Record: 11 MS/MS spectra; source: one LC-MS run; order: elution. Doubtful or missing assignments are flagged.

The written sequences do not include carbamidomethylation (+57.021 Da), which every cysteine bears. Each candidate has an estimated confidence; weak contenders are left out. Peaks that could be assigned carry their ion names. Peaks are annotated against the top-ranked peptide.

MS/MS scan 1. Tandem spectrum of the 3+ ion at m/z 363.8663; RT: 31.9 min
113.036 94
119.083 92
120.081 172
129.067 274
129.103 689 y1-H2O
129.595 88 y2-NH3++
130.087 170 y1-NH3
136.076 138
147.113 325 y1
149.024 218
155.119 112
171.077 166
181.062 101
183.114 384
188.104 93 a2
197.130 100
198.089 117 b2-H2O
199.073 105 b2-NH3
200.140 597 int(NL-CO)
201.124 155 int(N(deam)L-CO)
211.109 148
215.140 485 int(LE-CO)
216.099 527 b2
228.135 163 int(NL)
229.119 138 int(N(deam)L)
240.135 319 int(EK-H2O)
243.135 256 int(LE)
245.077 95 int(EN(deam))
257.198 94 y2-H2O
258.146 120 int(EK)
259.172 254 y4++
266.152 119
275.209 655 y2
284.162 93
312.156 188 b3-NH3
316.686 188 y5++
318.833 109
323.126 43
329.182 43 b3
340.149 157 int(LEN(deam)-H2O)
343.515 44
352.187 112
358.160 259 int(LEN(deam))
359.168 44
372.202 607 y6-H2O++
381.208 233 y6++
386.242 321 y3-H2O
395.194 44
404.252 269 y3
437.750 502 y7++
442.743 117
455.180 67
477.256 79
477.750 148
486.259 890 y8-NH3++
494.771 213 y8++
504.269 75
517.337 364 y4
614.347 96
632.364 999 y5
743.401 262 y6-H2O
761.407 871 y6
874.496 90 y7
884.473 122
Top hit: TNLEN(deam)LEKK
Assignment confidence: confident, 99%
Other possibilities: none close
Monoisotopic mass: 1088.5714 Da; Source protein: V-type proton ATPase subunit C 2 (ATP6V1C2, Q8NEY4)

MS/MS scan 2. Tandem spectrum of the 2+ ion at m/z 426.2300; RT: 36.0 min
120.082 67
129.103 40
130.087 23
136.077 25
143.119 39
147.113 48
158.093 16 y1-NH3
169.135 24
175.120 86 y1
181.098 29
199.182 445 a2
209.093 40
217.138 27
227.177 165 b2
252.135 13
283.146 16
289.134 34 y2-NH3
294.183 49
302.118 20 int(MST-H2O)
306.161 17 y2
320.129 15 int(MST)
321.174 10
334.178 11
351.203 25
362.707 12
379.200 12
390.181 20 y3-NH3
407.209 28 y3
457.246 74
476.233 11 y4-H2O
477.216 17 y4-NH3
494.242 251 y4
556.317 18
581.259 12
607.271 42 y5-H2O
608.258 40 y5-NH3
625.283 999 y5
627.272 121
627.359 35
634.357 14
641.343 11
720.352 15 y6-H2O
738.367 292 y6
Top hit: ILMSTMR
Assignment confidence: confident, 99%
Other possibilities: none close
Monoisotopic mass: 850.4405 Da; Source protein: V-type proton ATPase subunit E 2 (ATP6V1E2, Q96A05)

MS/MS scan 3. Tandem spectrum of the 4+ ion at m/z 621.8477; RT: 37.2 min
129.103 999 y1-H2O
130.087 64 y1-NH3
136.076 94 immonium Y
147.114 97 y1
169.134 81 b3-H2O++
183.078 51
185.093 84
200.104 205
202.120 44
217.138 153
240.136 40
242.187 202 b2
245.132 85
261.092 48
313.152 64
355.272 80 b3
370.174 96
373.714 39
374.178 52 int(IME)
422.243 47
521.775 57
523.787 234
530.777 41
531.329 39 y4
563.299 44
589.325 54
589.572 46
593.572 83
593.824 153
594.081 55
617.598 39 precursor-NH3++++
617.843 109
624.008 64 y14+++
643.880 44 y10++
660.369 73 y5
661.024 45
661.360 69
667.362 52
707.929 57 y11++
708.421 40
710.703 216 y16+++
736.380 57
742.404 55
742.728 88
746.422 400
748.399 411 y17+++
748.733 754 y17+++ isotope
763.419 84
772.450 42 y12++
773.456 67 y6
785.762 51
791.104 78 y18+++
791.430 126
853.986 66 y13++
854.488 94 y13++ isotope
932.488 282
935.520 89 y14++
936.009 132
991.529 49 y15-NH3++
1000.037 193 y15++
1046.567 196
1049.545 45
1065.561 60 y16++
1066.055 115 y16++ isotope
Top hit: LKIMEYYEKKEKQIEQQKK
Assignment confidence: confident, 99%
Other possibilities: none close
Monoisotopic mass: 2483.3458 Da

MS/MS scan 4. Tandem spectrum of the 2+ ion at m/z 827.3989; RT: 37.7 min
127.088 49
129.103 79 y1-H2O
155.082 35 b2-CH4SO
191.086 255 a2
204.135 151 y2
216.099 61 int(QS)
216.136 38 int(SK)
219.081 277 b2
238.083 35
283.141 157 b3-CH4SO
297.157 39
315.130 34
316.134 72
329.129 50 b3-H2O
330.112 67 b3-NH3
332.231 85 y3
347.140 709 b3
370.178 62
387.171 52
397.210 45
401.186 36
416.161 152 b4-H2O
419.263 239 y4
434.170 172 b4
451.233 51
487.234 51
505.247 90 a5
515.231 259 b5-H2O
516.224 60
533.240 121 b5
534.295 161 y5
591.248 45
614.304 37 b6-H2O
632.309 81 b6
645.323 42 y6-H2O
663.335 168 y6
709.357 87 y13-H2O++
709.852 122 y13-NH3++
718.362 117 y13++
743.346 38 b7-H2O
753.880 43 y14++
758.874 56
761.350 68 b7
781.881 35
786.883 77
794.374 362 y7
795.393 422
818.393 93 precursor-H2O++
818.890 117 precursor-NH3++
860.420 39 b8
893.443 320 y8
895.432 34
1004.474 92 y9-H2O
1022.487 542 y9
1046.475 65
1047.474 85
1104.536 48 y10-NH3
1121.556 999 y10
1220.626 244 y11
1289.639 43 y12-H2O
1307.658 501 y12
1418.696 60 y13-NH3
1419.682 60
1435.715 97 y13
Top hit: M(ox)AQSVVEVMEDSKGK
Assignment confidence: confident, 99%
Other possibilities: none close
Monoisotopic mass: 1652.7750 Da; Source protein: V-type proton ATPase subunit C 2 (ATP6V1C2, Q8NEY4)

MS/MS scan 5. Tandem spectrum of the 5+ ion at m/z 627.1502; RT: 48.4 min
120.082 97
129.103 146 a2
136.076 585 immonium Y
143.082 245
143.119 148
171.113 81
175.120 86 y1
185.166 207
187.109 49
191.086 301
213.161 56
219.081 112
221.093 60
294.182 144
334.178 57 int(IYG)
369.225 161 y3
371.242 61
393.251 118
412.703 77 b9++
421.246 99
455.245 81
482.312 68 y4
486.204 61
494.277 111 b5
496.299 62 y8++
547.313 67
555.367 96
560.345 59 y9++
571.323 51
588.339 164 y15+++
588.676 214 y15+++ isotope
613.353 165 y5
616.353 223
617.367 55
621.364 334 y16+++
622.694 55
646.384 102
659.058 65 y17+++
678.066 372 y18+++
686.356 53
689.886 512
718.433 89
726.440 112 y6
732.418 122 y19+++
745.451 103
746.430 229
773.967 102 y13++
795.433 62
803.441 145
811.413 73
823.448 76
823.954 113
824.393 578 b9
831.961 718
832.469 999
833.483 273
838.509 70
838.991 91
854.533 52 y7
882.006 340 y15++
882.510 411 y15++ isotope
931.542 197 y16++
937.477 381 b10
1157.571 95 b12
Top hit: VGSHITGGDIYGIVSENSLIKHKIMLPPR
Assignment confidence: confident, 99%
Other possibilities: none close
Monoisotopic mass: 3130.6961 Da; Source protein: V-type proton ATPase catalytic subunit A (ATP6V1A, P38606)

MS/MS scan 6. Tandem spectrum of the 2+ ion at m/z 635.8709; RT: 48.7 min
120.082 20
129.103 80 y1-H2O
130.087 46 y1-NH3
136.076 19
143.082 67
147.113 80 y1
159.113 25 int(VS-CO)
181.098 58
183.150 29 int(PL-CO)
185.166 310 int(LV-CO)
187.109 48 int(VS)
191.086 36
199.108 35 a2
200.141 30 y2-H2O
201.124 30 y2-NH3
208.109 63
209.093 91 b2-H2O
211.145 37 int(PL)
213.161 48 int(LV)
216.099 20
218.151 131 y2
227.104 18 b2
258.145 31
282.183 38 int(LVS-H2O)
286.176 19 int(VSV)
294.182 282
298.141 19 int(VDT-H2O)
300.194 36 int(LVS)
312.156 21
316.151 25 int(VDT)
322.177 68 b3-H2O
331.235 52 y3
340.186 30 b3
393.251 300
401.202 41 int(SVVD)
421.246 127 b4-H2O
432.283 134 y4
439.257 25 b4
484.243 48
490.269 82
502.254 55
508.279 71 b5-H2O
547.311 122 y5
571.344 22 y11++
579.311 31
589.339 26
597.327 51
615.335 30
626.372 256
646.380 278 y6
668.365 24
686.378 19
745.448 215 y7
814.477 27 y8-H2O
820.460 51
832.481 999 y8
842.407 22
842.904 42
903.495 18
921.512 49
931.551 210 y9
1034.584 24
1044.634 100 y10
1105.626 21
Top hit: Q(deam)PLVSVVDTIAK
Assignment confidence: confident, 99%
Other possibilities: none close
Monoisotopic mass: 1269.7180 Da; Source protein: V-type proton ATPase subunit C 2 (ATP6V1C2, Q8NEY4)

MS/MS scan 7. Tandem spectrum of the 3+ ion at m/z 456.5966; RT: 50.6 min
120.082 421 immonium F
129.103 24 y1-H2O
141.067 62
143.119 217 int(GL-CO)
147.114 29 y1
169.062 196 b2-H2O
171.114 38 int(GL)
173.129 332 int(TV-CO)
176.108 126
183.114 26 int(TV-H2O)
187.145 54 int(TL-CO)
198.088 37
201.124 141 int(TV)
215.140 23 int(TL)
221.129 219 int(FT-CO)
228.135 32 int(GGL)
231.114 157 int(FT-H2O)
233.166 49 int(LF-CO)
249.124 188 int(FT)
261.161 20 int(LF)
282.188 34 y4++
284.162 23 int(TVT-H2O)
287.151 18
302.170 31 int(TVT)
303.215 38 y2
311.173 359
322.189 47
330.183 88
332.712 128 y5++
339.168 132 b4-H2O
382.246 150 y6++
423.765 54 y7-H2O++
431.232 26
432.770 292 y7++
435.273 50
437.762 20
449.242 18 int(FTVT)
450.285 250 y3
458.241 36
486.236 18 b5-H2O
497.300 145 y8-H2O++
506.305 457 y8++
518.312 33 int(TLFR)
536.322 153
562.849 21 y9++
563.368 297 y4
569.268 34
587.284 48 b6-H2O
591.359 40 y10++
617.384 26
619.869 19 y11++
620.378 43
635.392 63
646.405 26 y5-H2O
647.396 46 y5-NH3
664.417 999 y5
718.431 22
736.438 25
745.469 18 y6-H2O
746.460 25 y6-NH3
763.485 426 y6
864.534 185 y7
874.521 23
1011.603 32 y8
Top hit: EGGLFTVTLFRK
Assignment confidence: confident, 99%
Other possibilities: none close
Monoisotopic mass: 1366.7609 Da; Source protein: V-type proton ATPase subunit C 2 (ATP6V1C2, Q8NEY4)

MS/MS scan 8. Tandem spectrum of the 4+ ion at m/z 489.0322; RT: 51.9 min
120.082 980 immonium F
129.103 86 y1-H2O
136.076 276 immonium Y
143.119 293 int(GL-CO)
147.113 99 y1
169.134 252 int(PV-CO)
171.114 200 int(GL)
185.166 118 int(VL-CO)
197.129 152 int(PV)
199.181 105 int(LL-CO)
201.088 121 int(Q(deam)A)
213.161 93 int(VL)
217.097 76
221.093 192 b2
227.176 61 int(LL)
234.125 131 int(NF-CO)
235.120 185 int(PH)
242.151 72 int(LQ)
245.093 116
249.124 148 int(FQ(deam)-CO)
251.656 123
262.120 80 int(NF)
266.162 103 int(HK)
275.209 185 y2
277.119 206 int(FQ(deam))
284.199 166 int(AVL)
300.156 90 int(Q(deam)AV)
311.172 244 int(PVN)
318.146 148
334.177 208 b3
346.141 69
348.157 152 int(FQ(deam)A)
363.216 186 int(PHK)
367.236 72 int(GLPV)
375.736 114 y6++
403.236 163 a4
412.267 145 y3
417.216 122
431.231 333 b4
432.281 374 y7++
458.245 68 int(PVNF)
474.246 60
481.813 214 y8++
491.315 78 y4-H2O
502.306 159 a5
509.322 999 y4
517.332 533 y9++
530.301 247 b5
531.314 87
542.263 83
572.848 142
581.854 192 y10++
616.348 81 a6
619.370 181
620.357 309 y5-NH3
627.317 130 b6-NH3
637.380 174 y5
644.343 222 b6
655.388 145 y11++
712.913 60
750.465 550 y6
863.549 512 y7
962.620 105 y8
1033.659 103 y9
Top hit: YGLPVNFQ(deam)AVLLQPHKK
Assignment confidence: confident, 99%
Other possibilities: none close
Monoisotopic mass: 1952.0884 Da; Source protein: V-type proton ATPase subunit C 2 (ATP6V1C2, Q8NEY4)

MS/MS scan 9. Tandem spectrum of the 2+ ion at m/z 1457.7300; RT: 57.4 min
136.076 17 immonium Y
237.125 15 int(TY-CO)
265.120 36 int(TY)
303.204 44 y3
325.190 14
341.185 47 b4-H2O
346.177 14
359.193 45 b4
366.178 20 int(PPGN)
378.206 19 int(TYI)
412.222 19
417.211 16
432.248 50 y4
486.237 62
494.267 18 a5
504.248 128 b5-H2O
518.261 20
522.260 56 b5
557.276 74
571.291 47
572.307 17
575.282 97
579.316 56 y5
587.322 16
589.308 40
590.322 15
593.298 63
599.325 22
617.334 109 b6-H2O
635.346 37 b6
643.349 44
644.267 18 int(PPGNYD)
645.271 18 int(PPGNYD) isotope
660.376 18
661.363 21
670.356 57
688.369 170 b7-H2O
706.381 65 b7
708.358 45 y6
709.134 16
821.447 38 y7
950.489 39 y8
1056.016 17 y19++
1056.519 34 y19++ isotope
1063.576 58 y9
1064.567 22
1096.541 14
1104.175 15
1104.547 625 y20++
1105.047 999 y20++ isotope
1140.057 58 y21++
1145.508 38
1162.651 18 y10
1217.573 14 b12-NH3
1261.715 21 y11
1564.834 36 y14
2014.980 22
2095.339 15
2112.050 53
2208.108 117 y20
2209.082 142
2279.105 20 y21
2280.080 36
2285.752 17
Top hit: GTVTYIAPPGNYDTSDVVLELEFEGVK isolated at M+1
Assignment confidence: tentative, 50%
Other possibilities: GTVTYIAPPGN(deam)YDTSDVVLELEFEGVK - doubtful, 35%
A deamidated peptide is hard to tell from a heavier isotope of the unmodified one.
Source protein: V-type proton ATPase catalytic subunit A (ATP6V1A, P38606)

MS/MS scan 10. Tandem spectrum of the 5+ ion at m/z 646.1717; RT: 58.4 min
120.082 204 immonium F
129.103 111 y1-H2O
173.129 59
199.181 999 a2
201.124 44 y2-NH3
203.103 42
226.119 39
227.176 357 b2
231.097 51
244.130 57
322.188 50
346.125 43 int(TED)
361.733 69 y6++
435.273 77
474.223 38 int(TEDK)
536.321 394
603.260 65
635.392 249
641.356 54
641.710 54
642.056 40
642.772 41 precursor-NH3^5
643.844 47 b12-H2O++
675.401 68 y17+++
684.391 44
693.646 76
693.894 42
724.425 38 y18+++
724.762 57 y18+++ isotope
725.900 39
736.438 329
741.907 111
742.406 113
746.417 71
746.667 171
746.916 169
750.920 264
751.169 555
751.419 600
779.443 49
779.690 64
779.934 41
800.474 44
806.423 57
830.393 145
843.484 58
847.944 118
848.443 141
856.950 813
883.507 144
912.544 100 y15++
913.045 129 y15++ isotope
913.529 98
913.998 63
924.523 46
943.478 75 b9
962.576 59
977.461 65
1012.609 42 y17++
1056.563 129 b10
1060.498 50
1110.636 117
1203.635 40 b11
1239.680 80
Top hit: LITEDKEGGLFTVTLFRKVIEDFKTKAK
Assignment confidence: fairly confident, 90%
Other possibilities: none close
Monoisotopic mass: 3225.8013 Da; Source protein: V-type proton ATPase subunit C 2 (ATP6V1C2, Q8NEY4)

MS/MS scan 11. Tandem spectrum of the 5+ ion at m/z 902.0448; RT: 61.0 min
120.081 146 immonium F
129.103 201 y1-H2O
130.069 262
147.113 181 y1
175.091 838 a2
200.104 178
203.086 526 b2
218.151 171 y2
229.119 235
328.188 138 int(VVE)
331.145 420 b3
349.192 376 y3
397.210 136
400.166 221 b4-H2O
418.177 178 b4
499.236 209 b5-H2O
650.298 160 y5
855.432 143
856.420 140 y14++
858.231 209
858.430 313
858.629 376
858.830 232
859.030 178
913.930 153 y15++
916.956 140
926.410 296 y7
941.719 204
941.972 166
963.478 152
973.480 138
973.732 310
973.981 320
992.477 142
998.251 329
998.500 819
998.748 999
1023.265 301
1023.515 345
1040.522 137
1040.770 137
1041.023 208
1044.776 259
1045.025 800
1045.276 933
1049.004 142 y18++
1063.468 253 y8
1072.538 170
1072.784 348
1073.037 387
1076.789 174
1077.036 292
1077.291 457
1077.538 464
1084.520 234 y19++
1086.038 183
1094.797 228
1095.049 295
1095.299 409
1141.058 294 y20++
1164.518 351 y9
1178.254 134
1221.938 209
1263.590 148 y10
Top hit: MAQSVVEVMEDSKGKVQEHLLANGVDLTSFVTHFEWDMAK
Assignment confidence: fairly confident, 90%
Other possibilities: none close
Monoisotopic mass: 4505.1705 Da; Source protein: V-type proton ATPase subunit C 2 (ATP6V1C2, Q8NEY4)

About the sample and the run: This sample is of Homo sapiens origin. Proteins were proteolysed with trypsin. Spectra were acquired by HCD fragmentation.